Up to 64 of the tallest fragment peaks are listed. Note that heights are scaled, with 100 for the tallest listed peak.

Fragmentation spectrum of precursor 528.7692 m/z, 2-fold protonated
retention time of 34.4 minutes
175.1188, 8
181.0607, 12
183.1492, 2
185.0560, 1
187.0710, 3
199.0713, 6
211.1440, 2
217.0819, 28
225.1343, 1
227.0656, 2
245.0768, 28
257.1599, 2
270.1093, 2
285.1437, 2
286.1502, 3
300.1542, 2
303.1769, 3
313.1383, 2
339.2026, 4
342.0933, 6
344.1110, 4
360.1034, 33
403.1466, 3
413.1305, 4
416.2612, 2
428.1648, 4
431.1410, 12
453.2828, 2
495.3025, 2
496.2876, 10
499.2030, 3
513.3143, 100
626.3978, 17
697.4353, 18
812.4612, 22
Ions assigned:
175.1188  y1 +R
303.1769  y2 +Q
416.2612  y3 +L
513.3143  y4 +P
257.1599  y4^2
626.3978  y5 +L
697.4353  y6 +A
812.4612  y7 +D
245.0768  b2 +DE
360.1034  b3 +D
431.1410  b4 +A
286.1502  y2-NH3
495.3025  y4-H2O
496.2876  y4-NH3
227.0656  b2-H2O
342.0933  b3-H2O
413.1305  b4-H2O
217.0819  a2
403.1466  a4
183.1492  internal-LP-CO
187.0710  internal-DA
211.1440  internal-LP
300.1542  internal-DAL
339.2026  internal-PLQ
Top hit: DEDALPLQR 99%
Intensity explained: 89%; Backbone bonds with an ion: 7 of 8; Observed mass: 1055.524 Da; Residues the ladder does not order: D1-E2

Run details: Material from Homo sapiens was analysed. Proteolysis was carried out with trypsin. Dissociation method: HCD.